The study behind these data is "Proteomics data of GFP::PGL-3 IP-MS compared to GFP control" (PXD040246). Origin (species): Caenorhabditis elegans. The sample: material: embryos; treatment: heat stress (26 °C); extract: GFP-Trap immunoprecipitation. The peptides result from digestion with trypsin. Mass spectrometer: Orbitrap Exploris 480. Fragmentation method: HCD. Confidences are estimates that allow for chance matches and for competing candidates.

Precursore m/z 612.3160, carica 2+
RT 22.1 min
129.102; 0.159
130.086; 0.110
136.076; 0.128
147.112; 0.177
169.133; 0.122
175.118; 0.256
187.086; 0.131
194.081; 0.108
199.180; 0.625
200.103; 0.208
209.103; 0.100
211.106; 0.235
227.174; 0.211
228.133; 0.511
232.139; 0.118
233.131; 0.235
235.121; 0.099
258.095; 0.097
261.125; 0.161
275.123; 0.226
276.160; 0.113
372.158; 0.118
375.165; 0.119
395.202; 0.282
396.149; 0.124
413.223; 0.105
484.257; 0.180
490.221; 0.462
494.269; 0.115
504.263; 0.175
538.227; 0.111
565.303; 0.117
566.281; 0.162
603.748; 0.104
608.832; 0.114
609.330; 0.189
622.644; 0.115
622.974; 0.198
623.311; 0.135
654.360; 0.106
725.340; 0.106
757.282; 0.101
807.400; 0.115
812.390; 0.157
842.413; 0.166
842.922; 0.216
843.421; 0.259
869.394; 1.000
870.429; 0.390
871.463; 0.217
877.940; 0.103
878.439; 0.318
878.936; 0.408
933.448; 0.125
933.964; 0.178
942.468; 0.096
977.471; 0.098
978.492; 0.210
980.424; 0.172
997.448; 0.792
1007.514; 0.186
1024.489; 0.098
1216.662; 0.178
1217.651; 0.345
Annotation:
869.394,y8
997.448,y9
199.180,a2
490.221,y9-H2O 2+
395.202,y3
175.118,y1
227.174,b2
980.424,y9-NH3
812.390,b8-NH3
136.076,immonium Y
232.139,y2
565.303,y5
494.269,y4
725.340,y6
Candidate sequences:
1. IIQGSC[+57.0215]AVYGR | 99%
Chemical formula: C52H86N16O16S
Intensity explained: 34%
Bond coverage: 8 of 10
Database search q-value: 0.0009
From protein: Condensin-2 complex subunit kle-2 (kle-2, P34341)
Location: 71-81
Observed mass: 1222.617 Da
Stretches of unproven order: G4-S5